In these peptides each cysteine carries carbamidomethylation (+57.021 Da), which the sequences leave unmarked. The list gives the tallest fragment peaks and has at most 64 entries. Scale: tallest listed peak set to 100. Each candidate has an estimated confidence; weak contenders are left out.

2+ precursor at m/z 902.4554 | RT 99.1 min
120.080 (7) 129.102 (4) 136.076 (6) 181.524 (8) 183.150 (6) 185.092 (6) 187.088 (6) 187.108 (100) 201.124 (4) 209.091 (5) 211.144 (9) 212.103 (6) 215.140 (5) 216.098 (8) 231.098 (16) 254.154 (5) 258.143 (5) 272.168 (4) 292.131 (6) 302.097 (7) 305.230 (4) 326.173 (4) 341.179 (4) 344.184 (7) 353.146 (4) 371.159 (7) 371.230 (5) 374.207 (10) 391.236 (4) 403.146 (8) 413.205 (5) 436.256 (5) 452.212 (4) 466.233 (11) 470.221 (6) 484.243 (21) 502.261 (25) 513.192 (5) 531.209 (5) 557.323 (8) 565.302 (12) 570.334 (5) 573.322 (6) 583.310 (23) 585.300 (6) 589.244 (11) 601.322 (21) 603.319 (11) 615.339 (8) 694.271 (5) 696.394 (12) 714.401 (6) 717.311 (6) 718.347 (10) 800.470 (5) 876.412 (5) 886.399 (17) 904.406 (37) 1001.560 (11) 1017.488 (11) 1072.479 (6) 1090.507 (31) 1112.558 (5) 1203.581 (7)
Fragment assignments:
m/z 187.108: y2
m/z 589.244: y6
m/z 717.311: y7
m/z 1090.507: y10
m/z 1203.581: y11
m/z 231.098: b2
m/z 344.184: b3
m/z 601.322: b6
m/z 714.401: b7
m/z 1072.479: y10-H2O
m/z 326.173: b3-H2O
m/z 413.205: b4-H2O
m/z 484.243: b5-H2O
m/z 583.310: b6-H2O
m/z 696.394: b7-H2O
m/z 573.322: a6
m/z 183.150: internal-LP-CO
m/z 201.124: internal-LS
m/z 211.144: internal-LP
m/z 258.143: internal-SAV
m/z 292.131: internal-YQ
m/z 302.097: internal-DGE
m/z 371.230: internal-LSAV
m/z 374.207: internal-PLY
m/z 403.146: internal-TDGE
m/z 136.076: Imm-Y
Peptide: TELSAVLPLYQTDGEPA
Match confidence: probable
Other contenders: -
Mods: none
Chemical formula: C80H126N18O29
Explained intensity: 53%
Bond coverage: 7 of 16
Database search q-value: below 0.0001
Source protein: Rhoptry protein ROP8 (ROP8, A0A125YFK9)
Stretches of unproven order: T1-E2, S4-V6, P8-Y10, T12-E15, P16-A17

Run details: The specimen is from Toxoplasma gondii ME49. Sample conditions: strain: ME49; extract: in-gel tryptic digest. Enzymatic digestion was performed using trypsin. What were the spectra measured on? Orbitrap Eclipse.